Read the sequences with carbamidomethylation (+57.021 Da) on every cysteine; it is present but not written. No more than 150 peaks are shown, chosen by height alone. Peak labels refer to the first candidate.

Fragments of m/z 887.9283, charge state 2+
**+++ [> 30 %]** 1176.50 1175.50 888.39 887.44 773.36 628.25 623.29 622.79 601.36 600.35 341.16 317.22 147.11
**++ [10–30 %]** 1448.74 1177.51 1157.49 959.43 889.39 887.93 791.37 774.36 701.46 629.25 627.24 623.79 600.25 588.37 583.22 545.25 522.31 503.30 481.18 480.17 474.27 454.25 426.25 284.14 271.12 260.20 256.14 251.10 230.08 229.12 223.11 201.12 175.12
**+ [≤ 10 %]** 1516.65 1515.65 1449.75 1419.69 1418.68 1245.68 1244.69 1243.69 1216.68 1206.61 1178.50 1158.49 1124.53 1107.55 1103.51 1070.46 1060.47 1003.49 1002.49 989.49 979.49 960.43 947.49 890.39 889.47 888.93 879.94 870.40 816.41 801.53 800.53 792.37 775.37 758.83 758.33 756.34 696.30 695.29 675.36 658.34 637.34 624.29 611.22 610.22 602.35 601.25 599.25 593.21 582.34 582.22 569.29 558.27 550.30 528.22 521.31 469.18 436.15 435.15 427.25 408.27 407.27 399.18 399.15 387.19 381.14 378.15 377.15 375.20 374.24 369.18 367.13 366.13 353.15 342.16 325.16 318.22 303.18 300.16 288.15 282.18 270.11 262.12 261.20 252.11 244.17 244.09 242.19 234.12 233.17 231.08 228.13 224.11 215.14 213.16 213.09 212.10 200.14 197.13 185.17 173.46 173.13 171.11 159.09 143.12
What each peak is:
y1	147.11
imm(W)	159.09
y2-H2O	242.19
y2	260.20
y2 13C	261.20
b2-NH3	271.12
b2	288.15
y3	317.22
y3 13C	318.22
int PWG	341.16
int PWG 13C	342.16
b3-NH3	399.18
int PWGI	454.25
y4	503.30
b4-NH3	528.22
b4	545.25
y5	600.35
y5 13C	601.36
y5 13C2	602.35
b5	658.34
b6-NH3	756.34
b13(2+)	758.33
b13(2+) 13C	758.83
b6	773.36
b6 13C	774.36
b6 13C2	775.37
prec(2+)	887.93
b8	959.43
b8 13C	960.43
y9	1002.49
y9 13C	1003.49
b9	1060.47
b10-H2O	1157.49
b10-H2O 13C	1158.49
b10	1175.50
b10 13C	1176.50
b10 13C2	1177.51
b10 13C3	1178.50
b13	1515.65
b13 13C	1516.65
Likeliest peptide: MRQELDDATDPWGIK (high)
Elemental formula: C76H119N21O26S | Calculated monoisotopic mass: 1773.8356 Da | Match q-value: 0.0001 | Protein match: SPFH/Band 7/PHB domain protein (HMPREF0397_1662, D5REM7) | Position in protein: 141-155

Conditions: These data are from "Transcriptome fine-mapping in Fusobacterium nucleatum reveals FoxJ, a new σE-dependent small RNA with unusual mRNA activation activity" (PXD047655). Sample origin: Fusobacterium nucleatum subsp. nucleatum ATCC 23726. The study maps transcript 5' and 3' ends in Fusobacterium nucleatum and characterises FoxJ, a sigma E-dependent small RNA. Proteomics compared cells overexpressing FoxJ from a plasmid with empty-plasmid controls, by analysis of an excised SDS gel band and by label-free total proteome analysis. Digestion enzyme: trypsin. The instrument was Orbitrap Fusion, and the fragmentation method was HCD.